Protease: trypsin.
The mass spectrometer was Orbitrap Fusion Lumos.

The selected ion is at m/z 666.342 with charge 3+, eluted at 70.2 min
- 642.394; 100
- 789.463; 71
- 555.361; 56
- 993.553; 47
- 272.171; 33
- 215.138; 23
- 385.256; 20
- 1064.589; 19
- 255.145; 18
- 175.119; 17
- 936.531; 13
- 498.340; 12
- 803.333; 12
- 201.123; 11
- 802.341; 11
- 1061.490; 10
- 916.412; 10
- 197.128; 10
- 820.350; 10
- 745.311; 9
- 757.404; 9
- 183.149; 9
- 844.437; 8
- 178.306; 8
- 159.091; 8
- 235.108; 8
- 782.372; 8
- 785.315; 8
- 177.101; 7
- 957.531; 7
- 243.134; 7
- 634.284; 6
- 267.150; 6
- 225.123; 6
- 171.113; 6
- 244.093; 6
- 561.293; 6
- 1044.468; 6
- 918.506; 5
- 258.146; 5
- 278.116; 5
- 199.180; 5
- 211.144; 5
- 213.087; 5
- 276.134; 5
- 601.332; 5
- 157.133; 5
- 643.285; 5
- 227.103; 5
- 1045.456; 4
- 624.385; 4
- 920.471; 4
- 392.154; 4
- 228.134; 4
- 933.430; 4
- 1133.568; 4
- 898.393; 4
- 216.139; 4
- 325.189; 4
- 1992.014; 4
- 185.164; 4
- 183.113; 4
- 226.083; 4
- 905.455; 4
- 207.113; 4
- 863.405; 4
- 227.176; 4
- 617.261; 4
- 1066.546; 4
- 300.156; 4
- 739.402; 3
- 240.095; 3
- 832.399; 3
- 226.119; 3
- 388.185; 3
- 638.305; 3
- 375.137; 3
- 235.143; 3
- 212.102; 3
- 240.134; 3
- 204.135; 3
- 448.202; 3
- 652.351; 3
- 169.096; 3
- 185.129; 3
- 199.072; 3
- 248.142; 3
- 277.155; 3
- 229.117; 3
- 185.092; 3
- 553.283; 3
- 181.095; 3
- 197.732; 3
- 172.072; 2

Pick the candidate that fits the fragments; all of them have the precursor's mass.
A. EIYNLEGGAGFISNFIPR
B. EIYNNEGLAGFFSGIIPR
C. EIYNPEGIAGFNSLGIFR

The answer is B, EIYNNEGLAGFFSGIIPR. Matched b and y ions: 6 for A, 15 for B and 3 for C.

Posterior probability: 99%
Assignments: 175.12 y1; 272.17 y2; 385.26 y3; 498.34 y4; 555.36 y5; 642.39 y6; 789.46 y7; 936.53 y8; 993.55 y9; 1064.59 y10; 243.13 b2; 634.28 b5; 820.35 b7; 933.43 b8; 1061.49 b10; 255.15 y2-NH3; 624.39 y6-H2O; 225.12 b2-H2O; 388.19 b3-H2O; 617.26 b5-NH3; 745.31 b6-H2O; 802.34 b7-H2O; 916.41 b8-NH3; 1044.47 b10-NH3; 215.14 a2; 157.13 int(LA-CO); 171.11 int(GL); 183.15 int(IP-CO); 185.13 int(LA); 199.18 int(II-CO); 207.11 int(FS-CO); 211.14 int(IP); 226.08 int(NE-H2O); 227.18 int(II); 235.11 int(FS); 240.13 int(SGI-H2O); 244.09 int(NE); 258.15 int(SGI); 276.13 int(AGF); 277.16 int(IY); 278.12 int(YN); 300.16 int(EGL); 392.15 int(YNN)